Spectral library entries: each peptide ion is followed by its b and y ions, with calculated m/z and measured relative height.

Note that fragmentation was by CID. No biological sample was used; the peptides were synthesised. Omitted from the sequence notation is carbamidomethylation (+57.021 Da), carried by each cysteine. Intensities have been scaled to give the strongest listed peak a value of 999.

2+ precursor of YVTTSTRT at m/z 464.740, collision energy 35
809.415 : 34 "b7+";
765.410 : 14 "y7+";
666.342 : 999 "y6+";
653.314 : 11 "b6+";
565.294 : 118 "y5+";
552.266 : 25 "b5+";
465.234 : 1 "b4+";
405.211 : 64 "b7++";
383.209 : 7 "y7++";
377.214 : 89 "y3+";
364.187 : 85 "b3+";
333.674 : 26 "y6++";
283.151 : 2 "y5++";
276.167 : 32 "y2+";
263.139 : 396 "b2+";
232.627 : 1 "y4++"

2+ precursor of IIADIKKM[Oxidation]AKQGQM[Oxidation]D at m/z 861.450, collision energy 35
1309.660 : 73 "y11+";
1256.740 : 158 "b11+";
1196.576 : 89 "y10+";
1128.681 : 161 "b10+";
1068.481 : 377 "y9+";
1000.586 : 87 "b9+";
940.386 : 485 "y8+";
929.549 : 47 "b8+";
804.908 : 999 "y14++";
794.931 : 542 "b14++";
793.351 : 336 "y7+";
782.513 : 227 "b7+";
722.314 : 477 "y6+";
721.413 : 261 "b13++";
712.847 : 337 "y12++";
657.384 : 152 "b12++";
655.334 : 224 "y11++";
654.419 : 135 "b6+";
628.873 : 132 "b11++";
598.792 : 120 "y10++";
594.219 : 210 "y5+";
526.324 : 183 "b5+";
466.160 : 140 "y4+";
413.239 : 328 "b4+";
298.213 : 24 "b3+"

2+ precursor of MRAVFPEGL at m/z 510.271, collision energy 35
888.494 : 106 "y8+";
888.440 : 106 "b8+";
831.418 : 365 "b7+";
732.393 : 27 "y7+";
702.376 : 22 "b6+";
661.356 : 7 "y6+";
605.323 : 999 "b5+";
562.287 : 366 "y5+";
458.254 : 404 "b4+";
444.751 : 362 "y8++";
444.723 : 362 "b8++";
416.213 : 196 "b7++";
415.219 : 942 "y4+";
359.186 : 9 "b3+";
351.691 : 33 "b6++";
318.166 : 11 "y3+";
288.149 : 26 "b2+";
189.123 : 134 "y2+"

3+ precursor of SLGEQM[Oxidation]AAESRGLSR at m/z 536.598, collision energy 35
1233.553 : 1 "b12+";
1020.430 : 1 "b10+";
933.398 : 3 "b9+";
875.469 : 1 "y8+";
804.432 : 2 "y7+";
804.356 : 2 "b8+";
760.878 : 2 "y14++";
733.319 : 4 "b7+";
717.338 : 1 "b14++";
704.336 : 999 "y13++";
675.825 : 43 "y12++";
673.822 : 7 "b13++";
662.281 : 4 "b6+";
617.280 : 1 "b12++";
611.304 : 106 "y11++";
588.769 : 2 "b11++";
588.358 : 1 "y5+";
547.275 : 33 "y10++";
515.246 : 28 "b5+";
473.757 : 16 "y9++";
438.238 : 16 "y8++";
432.257 : 4 "y4+";
402.720 : 17 "y7++";
387.187 : 10 "b4+";
375.235 : 1 "y3+";
338.198 : 26 "y6++";
294.682 : 2 "y5++";
262.151 : 1 "y2+";
258.145 : 6 "b3+";
201.123 : 41 "b2+";
188.121 : 1 "y3++";
175.119 : 1 "y1+"

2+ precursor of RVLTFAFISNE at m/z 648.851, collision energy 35
1149.641 : 37 "b10+";
1140.594 : 1 "y10+";
1041.525 : 13 "y9+";
1035.599 : 203 "b9+";
948.567 : 999 "b8+";
928.441 : 62 "y8+";
835.482 : 560 "b7+";
827.393 : 42 "y7+";
688.414 : 267 "b6+";
680.325 : 63 "y6+";
617.377 : 134 "b5+";
609.288 : 153 "y5+";
575.324 : 39 "b10++";
518.303 : 55 "b9++";
474.787 : 198 "b8++";
470.309 : 61 "b4+";
462.219 : 233 "y4+";
418.245 : 41 "b7++";
369.261 : 71 "b3+";
349.135 : 277 "y3+";
344.711 : 3 "b6++";
262.103 : 77 "y2+";
256.177 : 8 "b2+"

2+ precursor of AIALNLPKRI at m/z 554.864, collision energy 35
1037.683 : 1 "y9+";
977.625 : 9 "b9+";
924.599 : 263 "y8+";
853.562 : 128 "y7+";
821.524 : 6 "b8+";
740.478 : 560 "y6+";
693.429 : 6 "b7+";
626.435 : 281 "y5+";
596.377 : 107 "b6+";
519.345 : 99 "y9++";
513.351 : 817 "y4+";
489.316 : 188 "b9++";
483.293 : 107 "b5+";
462.803 : 999 "y8++";
427.285 : 289 "y7++";
416.298 : 27 "y3+";
411.266 : 5 "b8++";
370.742 : 110 "y6++";
369.250 : 54 "b4+";
313.721 : 6 "y5++";
288.203 : 66 "y2+";
256.166 : 262 "b3+";
185.128 : 158 "b2+"

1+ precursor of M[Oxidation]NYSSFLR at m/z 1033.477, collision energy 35
886.442 : 783 "y7+";
859.365 : 721 "b7+";
772.399 : 999 "y6+";
746.281 : 227 "b6+";
609.336 : 605 "y5+";
599.213 : 121 "b5+";
522.303 : 641 "y4+";
512.181 : 195 "b4+";
435.271 : 353 "y3+";
425.149 : 344 "b3+"

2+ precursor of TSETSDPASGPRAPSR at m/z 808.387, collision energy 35
1441.655 : 8 "b15+";
1354.623 : 1 "b14+";
1257.571 : 8 "b13+";
1197.597 : 1 "y12+";
1186.533 : 6 "b12+";
1110.565 : 1 "y11+";
1030.432 : 1 "b11+";
995.538 : 43 "y10+";
933.380 : 1 "b10+";
898.485 : 1 "y9+";
876.358 : 3 "b9+";
827.448 : 3 "y8+";
789.326 : 7 "b8+";
757.863 : 6 "y15++";
740.416 : 8 "y7+";
721.331 : 1 "b15++";
714.347 : 8 "y14++";
683.395 : 4 "y6+";
677.815 : 1 "b14++";
649.826 : 39 "y13++";
629.289 : 2 "b13++";
621.236 : 13 "b6+";
599.302 : 1 "y12++";
593.770 : 1 "b12++";
586.342 : 1 "y5+";
555.786 : 3 "y11++";
506.209 : 1 "b5+";
498.273 : 999 "y10++";
449.746 : 2 "y9++";
430.241 : 14 "y4+";
419.177 : 3 "b4+";
414.228 : 5 "y8++";
359.204 : 9 "y3+";
318.130 : 3 "b3+"

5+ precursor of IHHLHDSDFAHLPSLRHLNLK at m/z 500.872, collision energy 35
1173.544 : 15 "b10+";
1077.653 : 7 "y9+";
1064.053 : 2 "b18++";
1000.527 : 3 "y17++";
980.600 : 1 "y8+";
955.438 : 6 "b8+";
931.997 : 11 "y16++";
874.484 : 6 "y15++";
840.411 : 3 "b7+";
804.389 : 6 "b14++";
796.421 : 2 "y20+++";
785.414 : 3 "b20+++";
780.484 : 4 "y6+";
773.454 : 28 "y13++";
753.379 : 6 "b6+";
750.735 : 7 "y19+++";
712.347 : 32 "b12++";
709.705 : 8 "b18+++";
699.920 : 22 "y12++";
667.354 : 74 "y17+++";
664.401 : 88 "y11++";
655.805 : 170 "b11++";
638.352 : 32 "b5+";
626.324 : 21 "b16+++";
624.383 : 33 "y5+";
621.667 : 165 "y16+++";
595.872 : 171 "y10++";
587.275 : 193 "b10++";
583.325 : 87 "y15+++";
574.290 : 18 "b15+++";
554.314 : 38 "y14+++";
551.757 : 28 "b9++";
539.330 : 999 "y9++";
536.595 : 7 "b14+++";
515.972 : 142 "y13+++";
501.293 : 2 "b4+";
490.804 : 20 "y8++";
487.324 : 12 "y4+";
478.223 : 442 "b8++";
475.234 : 311 "b12+++";
466.949 : 52 "y12+++";
447.288 : 17 "y7++";
443.270 : 133 "y11+++";
437.539 : 415 "b11+++";
420.709 : 19 "b7++";
397.584 : 30 "y10+++";
390.746 : 16 "y6++";
388.209 : 56 "b3+";
377.193 : 56 "b6++";
374.240 : 19 "y3+";
368.174 : 10 "b9+++";
359.889 : 121 "y9+++";
319.680 : 40 "b5++";
312.695 : 6 "y5++";
280.809 : 5 "b7+++";
260.197 : 16 "y2+";
251.798 : 22 "b6+++";
251.150 : 126 "b2+";
244.166 : 31 "y4++";
213.456 : 9 "b5+++";
208.799 : 4 "y5+++";
147.113 : 11 "y1+"

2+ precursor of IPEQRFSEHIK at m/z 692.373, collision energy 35
1270.654 : 14 "y10+";
1237.632 : 73 "b10+";
1173.601 : 30 "y9+";
1124.548 : 231 "b9+";
1044.558 : 59 "y8+";
987.489 : 248 "b8+";
916.500 : 16 "y7+";
858.447 : 47 "b7+";
771.415 : 20 "b6+";
760.399 : 38 "y6+";
635.831 : 498 "y10++";
624.346 : 27 "b5+";
619.320 : 619 "b10++";
613.330 : 34 "y5+";
587.304 : 101 "y9++";
562.778 : 999 "b9++";
526.298 : 18 "y4+";
522.783 : 222 "y8++";
494.248 : 29 "b8++";
468.245 : 3 "b4+";
458.754 : 9 "y7++";
397.256 : 100 "y3+";
386.211 : 53 "b6++";
340.187 : 21 "b3+";
307.169 : 15 "y5++";
260.197 : 49 "y2+";
211.144 : 4 "b2+"

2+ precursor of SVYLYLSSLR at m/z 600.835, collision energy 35
1026.551 : 24 "b9+";
1014.562 : 665 "y8+";
913.467 : 47 "b8+";
851.499 : 307 "y7+";
826.435 : 320 "b7+";
739.403 : 671 "b6+";
738.414 : 999 "y6+";
626.318 : 182 "b5+";
575.351 : 591 "y5+";
557.319 : 21 "y9++";
507.785 : 719 "y8++";
463.255 : 458 "b4+";
462.267 : 765 "y4+";
426.253 : 52 "y7++";
375.235 : 648 "y3+";
350.171 : 353 "b3+";
288.203 : 119 "y2+";
288.179 : 119 "y5++";
187.108 : 73 "b2+";
175.119 : 22 "y1+"

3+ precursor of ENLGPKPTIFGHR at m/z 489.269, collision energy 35
1097.599 : 5 "b10+";
955.547 : 2 "y8+";
950.531 : 109 "b9+";
837.446 : 61 "b8+";
827.452 : 38 "y7+";
736.399 : 6 "b7+";
730.399 : 31 "y6+";
668.878 : 60 "y12++";
646.343 : 56 "b12++";
639.346 : 33 "b6+";
629.352 : 93 "y5+";
611.856 : 379 "y11++";
577.814 : 20 "b11++";
555.314 : 870 "y10++";
549.303 : 55 "b10++";
526.804 : 300 "y9++";
516.268 : 999 "y4+";
511.251 : 14 "b5+";
478.277 : 335 "y8++";
475.769 : 77 "b9++";
419.227 : 25 "b8++";
414.230 : 210 "y7++";
414.198 : 210 "b4+";
369.199 : 811 "y3+";
368.703 : 21 "b7++";
357.177 : 94 "b3+";
320.177 : 13 "b6++";
315.180 : 135 "y5++";
312.178 : 138 "y2+";
258.638 : 682 "y4++";
244.093 : 130 "b2+";
185.103 : 49 "y3++";
175.119 : 107 "y1+"

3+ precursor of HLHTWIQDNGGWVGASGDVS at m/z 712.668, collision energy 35
1544.739 : 2 "b13+";
1348.576 : 3 "y14+";
1259.592 : 5 "b11+";
1220.518 : 17 "y13+";
1202.570 : 5 "b10+";
1145.549 : 23 "b9+";
1105.491 : 6 "y12+";
1031.506 : 6 "b8+";
999.969 : 6 "y19++";
991.448 : 14 "y11+";
966.443 : 999 "b18++";
943.427 : 8 "y18++";
934.427 : 16 "y10+";
916.479 : 15 "b7+";
908.929 : 57 "b17++";
880.419 : 118 "b16++";
877.405 : 17 "y9+";
836.903 : 304 "b15++";
801.384 : 75 "b14++";
788.420 : 8 "b6+";
772.873 : 519 "b13++";
723.339 : 165 "b12++";
691.326 : 122 "y8+";
675.336 : 29 "b5+";
630.299 : 63 "b11++";
601.789 : 34 "b10++";
592.257 : 135 "y7+";
573.278 : 37 "b9++";
535.236 : 14 "y6+";
516.257 : 23 "b8++";
489.257 : 11 "b4+";
464.199 : 37 "y5+";
458.743 : 21 "b7++";
394.714 : 31 "b6++";
388.209 : 20 "b3+";
377.167 : 14 "y4+";
338.172 : 6 "b5++";
320.145 : 5 "y3+";
251.150 : 2 "b2+";
245.132 : 13 "b4++";
205.118 : 3 "y2+"

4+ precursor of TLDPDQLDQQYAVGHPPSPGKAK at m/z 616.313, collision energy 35
1388.633 : 6 "b12+";
1317.596 : 4 "b11+";
1154.532 : 93 "b10+";
1145.643 : 3 "y12+";
1124.553 : 1 "y21++";
1067.040 : 5 "y20++";
1030.490 : 3 "b19++";
1026.474 : 29 "b9+";
1018.513 : 4 "y19++";
981.963 : 5 "b18++";
975.537 : 3 "y10+";
938.447 : 1 "b17++";
918.516 : 5 "y9+";
898.415 : 78 "b8+";
896.971 : 32 "y17++";
841.394 : 50 "b15++";
840.429 : 104 "y16++";
787.733 : 14 "y22+++";
783.388 : 210 "b7+";
781.457 : 35 "y8+";
772.713 : 12 "b22+++";
750.038 : 545 "y21+++";
718.886 : 218 "y14++";
684.404 : 21 "y7+";
679.345 : 14 "y19+++";
670.304 : 223 "b6+";
654.857 : 695 "y13++";
598.316 : 592 "y17+++";
587.351 : 29 "y6+";
573.325 : 999 "y12++";
560.622 : 176 "y16+++";
542.246 : 43 "b5+";
537.806 : 312 "y11++";
522.279 : 163 "y15+++";
500.319 : 16 "y5+";
488.272 : 226 "y10++";
479.593 : 24 "y14+++";
459.761 : 15 "y9++";
436.907 : 101 "y13+++";
427.219 : 6 "b4+";
403.266 : 2 "y4+";
391.232 : 14 "y8++";
382.552 : 9 "y12+++";
358.873 : 7 "y11+++";
346.245 : 1 "y3+";
330.166 : 140 "b3+";
306.843 : 3 "y9+++";
294.179 : 4 "y6++";
261.157 : 5 "y8+++";
250.663 : 5 "y5++";
218.150 : 3 "y2+";
215.139 : 55 "b2+";
202.137 : 1 "y4++"